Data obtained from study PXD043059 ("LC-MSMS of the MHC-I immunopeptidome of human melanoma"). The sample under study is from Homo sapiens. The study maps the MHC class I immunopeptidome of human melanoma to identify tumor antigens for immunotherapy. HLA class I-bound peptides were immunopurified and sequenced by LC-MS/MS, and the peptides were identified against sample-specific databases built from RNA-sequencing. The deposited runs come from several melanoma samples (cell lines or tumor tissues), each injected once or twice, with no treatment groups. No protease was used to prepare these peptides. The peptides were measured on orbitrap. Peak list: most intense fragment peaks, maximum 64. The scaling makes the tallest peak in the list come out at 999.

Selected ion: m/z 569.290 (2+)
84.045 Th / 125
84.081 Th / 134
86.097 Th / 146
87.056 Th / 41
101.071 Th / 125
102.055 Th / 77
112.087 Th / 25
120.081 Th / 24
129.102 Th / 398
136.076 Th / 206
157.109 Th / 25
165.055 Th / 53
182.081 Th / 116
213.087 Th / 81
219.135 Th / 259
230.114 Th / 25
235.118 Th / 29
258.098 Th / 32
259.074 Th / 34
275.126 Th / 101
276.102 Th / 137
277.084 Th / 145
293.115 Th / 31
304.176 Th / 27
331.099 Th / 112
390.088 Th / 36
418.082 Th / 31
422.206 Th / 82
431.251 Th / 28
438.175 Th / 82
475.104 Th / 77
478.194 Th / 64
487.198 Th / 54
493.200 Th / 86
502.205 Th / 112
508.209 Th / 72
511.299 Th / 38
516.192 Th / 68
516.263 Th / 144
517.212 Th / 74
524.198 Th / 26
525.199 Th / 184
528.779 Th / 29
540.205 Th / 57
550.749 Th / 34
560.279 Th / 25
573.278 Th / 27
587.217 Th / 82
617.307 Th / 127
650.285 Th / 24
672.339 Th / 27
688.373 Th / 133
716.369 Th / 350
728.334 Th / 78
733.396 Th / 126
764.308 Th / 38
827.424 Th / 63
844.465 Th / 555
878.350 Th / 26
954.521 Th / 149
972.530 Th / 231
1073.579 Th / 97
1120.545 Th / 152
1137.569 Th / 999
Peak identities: y3 +KQM[Oxidation] at 422.206; b2 +RF at 304.176; b4 +PD at 516.263; b5 +T at 617.307; b6 +V at 716.369; b7 +K at 844.465; b8 +Q at 972.530; y1-CH4SO at 102.055; y2-CH4SO at 230.114; y2-H2O at 276.102; y2-NH3 at 277.084; b8-H2O at 954.521; a6 at 688.373; p-H2O²⁺ at 560.279; p at 1137.569; imm. Q-NH3 at 84.045; imm. K-NH3 at 84.081; imm. Q at 101.071; imm. R-NH3 at 112.087; imm. F at 120.081
Ranked matches:
1. RFPDTVKQM[Oxidation] (99%)
PTMs: oxidation on M9; Molecular formula: C49H80N14O15S; Theoretical neutral mass: 1136.5648 Da; Intensity explained: 51%; Bonds covered: 6 of 8; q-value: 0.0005; Order not shown by the fragments: R1-F2, P3-D4